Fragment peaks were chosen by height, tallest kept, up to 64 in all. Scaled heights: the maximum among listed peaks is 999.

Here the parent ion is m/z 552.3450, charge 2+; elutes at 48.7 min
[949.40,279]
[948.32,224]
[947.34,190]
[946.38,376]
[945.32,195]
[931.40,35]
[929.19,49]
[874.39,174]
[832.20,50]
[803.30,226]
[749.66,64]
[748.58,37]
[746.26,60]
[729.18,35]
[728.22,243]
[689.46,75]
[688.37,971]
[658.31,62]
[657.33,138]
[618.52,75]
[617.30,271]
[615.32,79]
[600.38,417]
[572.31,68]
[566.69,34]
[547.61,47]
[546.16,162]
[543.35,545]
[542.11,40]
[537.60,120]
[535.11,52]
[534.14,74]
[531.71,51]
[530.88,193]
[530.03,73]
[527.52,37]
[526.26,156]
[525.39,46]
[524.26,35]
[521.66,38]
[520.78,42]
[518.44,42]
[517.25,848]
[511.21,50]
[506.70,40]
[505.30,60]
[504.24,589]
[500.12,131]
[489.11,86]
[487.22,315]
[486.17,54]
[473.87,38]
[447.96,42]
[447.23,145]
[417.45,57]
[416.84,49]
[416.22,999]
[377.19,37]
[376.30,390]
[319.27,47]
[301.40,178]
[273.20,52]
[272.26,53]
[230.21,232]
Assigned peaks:
416.22,b2+
688.37,y5+
504.24,y3+
543.35,parent-H2O++
600.38,b4+
376.30,y1+
487.22,b3+
617.30,y4+
728.22,b6+
803.30,y6+
447.23,y2+
657.33,b5+
689.46,y5+ iso1
572.31,a4+
658.31,b5+ iso1
505.30,y3+ iso1
486.17,y3-H2O+
377.19,y1+ iso1
729.18,b6+ iso1
Peptide call: (tmt)-ADALGAK(tmt)
Match confidence: 99%
Alternative assignments: n/a
Explained intensity: 53%
Protein match: Forkhead box protein G1 (Foxg1, Q60987)
Measured neutral mass: 1102.675 Da

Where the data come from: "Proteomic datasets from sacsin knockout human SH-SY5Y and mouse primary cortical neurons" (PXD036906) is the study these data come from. The sample was taken from Mus musculus. The sample was digested using trypsin. Dissociation method: CID. Fragments were measured at unit resolution, so match them within 0.5 m/z.